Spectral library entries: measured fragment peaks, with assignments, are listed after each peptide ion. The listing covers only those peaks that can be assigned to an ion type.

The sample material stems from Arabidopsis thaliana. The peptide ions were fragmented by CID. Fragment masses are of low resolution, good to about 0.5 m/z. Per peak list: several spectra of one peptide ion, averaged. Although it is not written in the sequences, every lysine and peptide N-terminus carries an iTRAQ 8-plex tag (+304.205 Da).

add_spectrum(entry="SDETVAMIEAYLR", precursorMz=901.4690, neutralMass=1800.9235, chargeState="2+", peaks=[(451.38, 0.39, "y3"), (719.48, 0.10, "b4-H2O"), (966.55, 0.46, "y8"), (1038.57, 0.22, "b7"), (1039.58, 0.09, "b7 isotope"), (1065.56, 0.21, "y9"), (1151.71, 0.21, "b8"), (1295.71, 1.00, "y11"), (1296.73, 0.57, "y11 isotope"), (1410.76, 0.17, "y12"), (1411.79, 0.17, "y12 isotope"), (1514.76, 0.12, "b11")])
Reliability: 99%